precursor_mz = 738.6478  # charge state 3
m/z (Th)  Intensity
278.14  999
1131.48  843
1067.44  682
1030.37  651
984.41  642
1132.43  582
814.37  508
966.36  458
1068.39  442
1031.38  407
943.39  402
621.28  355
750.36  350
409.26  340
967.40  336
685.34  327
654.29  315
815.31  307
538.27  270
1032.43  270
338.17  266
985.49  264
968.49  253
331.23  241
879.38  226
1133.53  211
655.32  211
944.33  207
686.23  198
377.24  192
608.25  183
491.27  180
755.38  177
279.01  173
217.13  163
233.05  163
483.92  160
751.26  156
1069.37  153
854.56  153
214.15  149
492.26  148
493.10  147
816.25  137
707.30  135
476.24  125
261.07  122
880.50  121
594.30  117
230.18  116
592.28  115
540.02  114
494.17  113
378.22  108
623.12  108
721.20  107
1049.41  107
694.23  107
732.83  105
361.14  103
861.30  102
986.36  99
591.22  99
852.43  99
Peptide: YNVNYTNDVTSEEM(+15.99)EAYR
Estimated probability: 0.99
Could also be: nothing close
Chemical formula: C93H136N24O37S
Calculated mass: 2212.9219 Da
Precursor error: -0.1 ppm
Precursor neutral mass: 2212.922 Da
Residues the ladder does not order: Y1-N2, N7-D8, Y17-R18
Annotation: y2 at 338.17, y3 at 409.26, y4 at 538.27, y5 at 685.34, y6 at 814.37, y7 at 943.39, y8 at 1030.37, y9 at 1131.48, b2 at 278.14, b3 at 377.24, b4 at 491.27, b5 at 654.29, b6 at 755.38, b8 at 984.41, b2-17 at 261.07, b8-18 at 966.36, p-18^3 at 732.83, y6 isotope at 815.31, y7 isotope at 944.33, b8-18 isotope at 967.40, b8 isotope at 985.49, y8 isotope at 1031.38, y9 isotope at 1132.43

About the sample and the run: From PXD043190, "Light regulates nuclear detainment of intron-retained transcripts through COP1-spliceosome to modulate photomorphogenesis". This one is from Arabidopsis thaliana. The peptides come from proteins digested with trypsin. Fragmentation was carried out by HCD, with Orbitrap Fusion as the instrument. Low-resolution MS/MS; allow 0.5 m/z on fragment masses.